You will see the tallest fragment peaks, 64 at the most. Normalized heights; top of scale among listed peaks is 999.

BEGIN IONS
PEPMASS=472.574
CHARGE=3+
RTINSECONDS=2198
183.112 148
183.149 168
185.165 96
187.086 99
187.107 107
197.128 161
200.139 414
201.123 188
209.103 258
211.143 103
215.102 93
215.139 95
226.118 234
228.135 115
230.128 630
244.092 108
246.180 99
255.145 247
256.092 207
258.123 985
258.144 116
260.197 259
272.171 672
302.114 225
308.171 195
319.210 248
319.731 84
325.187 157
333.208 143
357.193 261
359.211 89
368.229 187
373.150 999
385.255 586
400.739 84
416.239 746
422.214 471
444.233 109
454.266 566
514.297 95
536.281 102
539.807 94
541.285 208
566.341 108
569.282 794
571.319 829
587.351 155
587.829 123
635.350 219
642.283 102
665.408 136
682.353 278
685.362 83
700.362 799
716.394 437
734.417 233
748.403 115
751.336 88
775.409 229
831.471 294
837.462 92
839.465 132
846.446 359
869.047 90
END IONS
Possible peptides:
1. HAVNFFEGEPLR - 98%
Mods: none; Molecular formula: C65H94N18O18; Theoretical neutral mass: 1414.6993 Da; Intensity explained: 28%; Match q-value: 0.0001; Protein: Vacuolar protein 8 (CTHT_0028960, G0S7V6); Residues: 41-52; Protein's organism: Chaetomium thermophilum; Neutral mass: 1414.700 Da
Explained peaks: {"209.103": "b2", "308.171": "b3", "368.229": "y3-NH3", "385.255": "y3", "422.214": "b4", "514.297": "y4", "541.285": "a5", "569.282": "b5", "571.319": "y5", "682.353": "y6-H2O", "700.362": "y6"}

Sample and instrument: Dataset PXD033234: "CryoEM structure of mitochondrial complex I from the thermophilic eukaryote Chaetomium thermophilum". Derived from Thermochaetoides thermophila. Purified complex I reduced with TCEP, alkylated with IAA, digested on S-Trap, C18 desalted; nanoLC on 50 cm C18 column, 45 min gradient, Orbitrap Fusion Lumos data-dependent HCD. The sample: material: purified mitochondrial complex I. The digestion used trypsin. Fragmentation was carried out by HCD, with Orbitrap Fusion Lumos as the instrument.